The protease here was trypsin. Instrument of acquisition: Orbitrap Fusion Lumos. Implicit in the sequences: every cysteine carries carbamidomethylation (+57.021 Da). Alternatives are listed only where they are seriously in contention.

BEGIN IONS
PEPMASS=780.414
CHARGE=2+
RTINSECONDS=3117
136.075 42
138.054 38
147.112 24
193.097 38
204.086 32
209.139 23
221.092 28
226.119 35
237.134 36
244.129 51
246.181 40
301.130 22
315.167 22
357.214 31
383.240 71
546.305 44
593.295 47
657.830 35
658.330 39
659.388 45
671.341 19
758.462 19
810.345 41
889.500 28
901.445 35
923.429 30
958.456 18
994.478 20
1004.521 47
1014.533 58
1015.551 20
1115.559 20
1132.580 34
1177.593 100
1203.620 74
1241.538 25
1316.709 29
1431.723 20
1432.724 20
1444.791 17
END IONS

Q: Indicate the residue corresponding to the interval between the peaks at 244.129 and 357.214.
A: The spacing of 113.085 matches leucine or isoleucine (L/I), whose residue mass is 113.084.

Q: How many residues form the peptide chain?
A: 13 residues in total.

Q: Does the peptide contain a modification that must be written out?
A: No.

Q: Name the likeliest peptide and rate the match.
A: KDIAQDMVLYHVK, 99%

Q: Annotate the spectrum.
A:
| m/z | ion |
|---|---|
| 1177.59 | b10 |
| 1203.62 | y10 |
| 383.24 | y3 |
| 1014.53 | b9 |
| 244.13 | b2 |
| 1004.52 | y8 |
| 659.39 | y5 |
| 546.31 | y4 |
| 136.08 | immonium Y |
| 246.18 | y2 |
| 658.33 | b11++ iso1 |
| 237.13 | HV internal |
| 901.45 | b8 |
| 226.12 | b2-H2O |
| 657.83 | b11++ |
| 1132.58 | y9 |
| 357.21 | b3 |
| 1316.71 | y11 |
| 889.50 | y7 |
| 147.11 | y1 |
| 209.14 | HV-CO internal |
| 301.13 | YH internal |
| 1432.72 | y12 iso1 |
| 1431.72 | y12 |
| 1115.56 | y9-NH3 |
| 671.34 | b6 |
| 758.46 | y6 |
Apparently also in the isolation window: GYVSCALGCPYEGK, charge 2, m/z 780.84; its peaks: b2 221.09, y5 593.30, y7 810.35, y8 923.43, y11 1241.54